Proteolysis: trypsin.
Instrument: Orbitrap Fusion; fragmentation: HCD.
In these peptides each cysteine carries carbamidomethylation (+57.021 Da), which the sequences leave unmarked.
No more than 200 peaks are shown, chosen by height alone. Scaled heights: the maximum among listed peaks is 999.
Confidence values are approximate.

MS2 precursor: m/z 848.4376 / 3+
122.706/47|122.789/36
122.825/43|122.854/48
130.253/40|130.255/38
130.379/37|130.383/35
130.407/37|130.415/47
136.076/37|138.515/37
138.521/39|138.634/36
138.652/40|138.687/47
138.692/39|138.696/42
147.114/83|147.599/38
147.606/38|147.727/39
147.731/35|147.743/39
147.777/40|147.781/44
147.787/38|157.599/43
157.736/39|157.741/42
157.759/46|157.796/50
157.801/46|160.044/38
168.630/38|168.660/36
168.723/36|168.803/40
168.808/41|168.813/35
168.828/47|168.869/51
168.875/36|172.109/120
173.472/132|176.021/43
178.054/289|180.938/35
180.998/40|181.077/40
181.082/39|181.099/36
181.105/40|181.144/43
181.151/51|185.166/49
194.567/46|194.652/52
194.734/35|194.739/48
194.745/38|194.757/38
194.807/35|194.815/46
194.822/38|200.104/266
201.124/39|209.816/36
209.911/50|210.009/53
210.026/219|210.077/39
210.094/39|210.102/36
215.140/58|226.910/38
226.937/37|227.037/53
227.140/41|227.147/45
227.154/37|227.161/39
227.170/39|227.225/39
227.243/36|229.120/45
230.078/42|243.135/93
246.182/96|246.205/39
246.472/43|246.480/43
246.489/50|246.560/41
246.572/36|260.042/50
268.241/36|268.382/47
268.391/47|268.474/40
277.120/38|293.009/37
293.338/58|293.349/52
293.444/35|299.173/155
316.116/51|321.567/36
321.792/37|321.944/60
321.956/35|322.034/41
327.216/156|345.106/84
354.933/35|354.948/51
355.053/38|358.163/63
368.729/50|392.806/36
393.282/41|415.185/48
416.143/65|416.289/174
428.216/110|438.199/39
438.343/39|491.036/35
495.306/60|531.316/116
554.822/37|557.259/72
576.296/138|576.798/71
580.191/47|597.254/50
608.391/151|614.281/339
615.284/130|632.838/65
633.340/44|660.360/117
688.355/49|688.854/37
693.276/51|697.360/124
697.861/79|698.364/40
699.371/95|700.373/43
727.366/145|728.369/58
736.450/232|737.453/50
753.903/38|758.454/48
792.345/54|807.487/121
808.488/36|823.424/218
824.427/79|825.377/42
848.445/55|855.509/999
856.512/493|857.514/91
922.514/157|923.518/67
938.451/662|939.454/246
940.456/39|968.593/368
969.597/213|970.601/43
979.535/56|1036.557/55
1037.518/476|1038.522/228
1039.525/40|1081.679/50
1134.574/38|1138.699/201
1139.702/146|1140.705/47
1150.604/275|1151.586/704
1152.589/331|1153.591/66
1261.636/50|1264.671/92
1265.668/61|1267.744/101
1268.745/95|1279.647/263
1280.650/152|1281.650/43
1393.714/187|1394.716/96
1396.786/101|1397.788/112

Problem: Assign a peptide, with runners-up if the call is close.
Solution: GIRPALQADGGDIELVDYEDGIVK
Probability: 99%

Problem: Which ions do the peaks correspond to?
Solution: 147.114 y1, 246.182 y2, 416.289 y4, 531.316 y5, 660.360 y6, 823.424 y7, 938.451 y8, 1037.518 y9, 1150.604 y10, 1279.647 y11, 327.216 b3, 495.306 b5, 608.391 b6, 736.450 b7, 368.729 b7 2+, 807.487 b8, 922.514 b9, 979.535 b10, 1036.557 b11, 1151.586 b12, 576.296 b12 2+, 1264.671 b13, 632.838 b13 2+, 1393.714 b14, 697.360 b14 2+, 753.903 b15 2+, 1261.636 y11-H2O, 688.355 b14-H2O 2+, 848.445 parent 3+, 172.109 int. QA-CO, 200.104 int. QA, 201.124 int. DI-CO, 215.140 int. IE-CO, 229.120 int. DI, 230.078 int. DGG, 243.135 int. IE, 345.106 int. DGGD, 358.163 int. DIE, 415.185 int. GDIE, 428.216 int. LQAD, 136.076 imm. Y, 576.798 b12 2+ M+1, 633.340 b13 2+ M+1, 688.854 b14-H2O 2+ M+1, 697.861 b14 2+ M+1, 698.364 b14 2+ M+2, 737.453 b7 M+1, 808.488 b8 M+1, 824.427 y7 M+1, 923.518 b9 M+1, 939.454 y8 M+1, 940.456 y8 M+2, 1038.522 y9 M+1, 1039.525 y9 M+2, 1152.589 b12 M+1, 1153.591 b12 M+2, 1265.668 b13 M+1, 1280.650 y11 M+1, 1281.650 y11 M+2, 1394.716 b14 M+1

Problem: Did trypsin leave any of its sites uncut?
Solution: Missed sites: 0.

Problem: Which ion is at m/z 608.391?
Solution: mz=608.391; ion=b6; description=the first 6 residues (GIRPAL), charge 1+